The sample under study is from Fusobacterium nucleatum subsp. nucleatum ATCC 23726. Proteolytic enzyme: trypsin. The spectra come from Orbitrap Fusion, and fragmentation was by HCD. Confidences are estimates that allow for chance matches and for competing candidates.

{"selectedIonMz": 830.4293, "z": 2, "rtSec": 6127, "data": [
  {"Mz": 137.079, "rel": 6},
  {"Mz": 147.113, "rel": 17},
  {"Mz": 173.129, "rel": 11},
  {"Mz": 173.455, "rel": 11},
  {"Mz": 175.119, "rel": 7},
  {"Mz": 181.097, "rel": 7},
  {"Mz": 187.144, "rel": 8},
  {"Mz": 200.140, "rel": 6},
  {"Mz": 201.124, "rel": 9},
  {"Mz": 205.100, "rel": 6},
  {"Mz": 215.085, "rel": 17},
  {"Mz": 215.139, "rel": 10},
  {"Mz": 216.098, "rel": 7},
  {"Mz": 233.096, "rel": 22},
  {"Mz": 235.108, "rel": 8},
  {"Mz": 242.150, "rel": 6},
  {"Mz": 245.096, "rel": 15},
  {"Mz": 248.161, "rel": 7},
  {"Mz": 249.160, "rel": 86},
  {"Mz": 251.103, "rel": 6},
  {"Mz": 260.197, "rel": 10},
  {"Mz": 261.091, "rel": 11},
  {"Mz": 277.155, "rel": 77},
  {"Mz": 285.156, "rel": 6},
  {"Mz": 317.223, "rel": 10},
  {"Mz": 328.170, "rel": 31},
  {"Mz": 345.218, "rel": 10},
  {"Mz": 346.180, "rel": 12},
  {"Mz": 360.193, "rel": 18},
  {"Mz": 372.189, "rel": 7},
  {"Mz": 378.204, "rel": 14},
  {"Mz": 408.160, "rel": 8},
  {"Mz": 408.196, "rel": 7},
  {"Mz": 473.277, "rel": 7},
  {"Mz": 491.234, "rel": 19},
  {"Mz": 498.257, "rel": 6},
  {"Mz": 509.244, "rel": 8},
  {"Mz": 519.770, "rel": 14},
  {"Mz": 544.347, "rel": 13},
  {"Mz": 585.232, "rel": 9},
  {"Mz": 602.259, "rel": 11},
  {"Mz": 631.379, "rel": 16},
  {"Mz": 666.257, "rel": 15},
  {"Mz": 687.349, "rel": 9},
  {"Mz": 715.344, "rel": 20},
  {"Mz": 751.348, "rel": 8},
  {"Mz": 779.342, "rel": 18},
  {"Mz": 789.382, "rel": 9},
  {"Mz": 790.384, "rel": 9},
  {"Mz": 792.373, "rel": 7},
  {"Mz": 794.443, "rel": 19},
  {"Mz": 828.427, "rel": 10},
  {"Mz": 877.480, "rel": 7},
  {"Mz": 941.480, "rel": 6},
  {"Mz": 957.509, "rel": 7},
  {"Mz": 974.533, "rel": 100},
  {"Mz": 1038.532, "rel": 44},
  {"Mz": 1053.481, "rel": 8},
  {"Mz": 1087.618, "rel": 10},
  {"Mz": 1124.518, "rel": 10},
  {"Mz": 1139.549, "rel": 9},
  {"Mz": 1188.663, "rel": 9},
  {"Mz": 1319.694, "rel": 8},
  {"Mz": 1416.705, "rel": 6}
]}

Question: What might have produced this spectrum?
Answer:
* YLMTLPM(ox)YSGNILK | near certain, 99%

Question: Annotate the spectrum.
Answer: y1 (147.11), a2 (249.16), y2 (260.20), b2 (277.16), int GNI (285.16), int LMT-H2O (328.17), int LMT (346.18), int SGNI (372.19), int PM(ox)Y (408.16), b3 (408.20), b4-H2O (491.23), b4 (509.24), y9++ (519.77), y5 (544.35), y6 (631.38), int PM(ox)YSGN (666.26), y7 (794.44), y8-CH4SO (877.48), y8 (941.48), y9-CH4SO (974.53), y9 (1038.53), y10-CH4SO (1087.62), y11-CH4SO (1188.66)

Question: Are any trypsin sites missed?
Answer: No.

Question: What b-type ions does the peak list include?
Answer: b2, b3 and b4.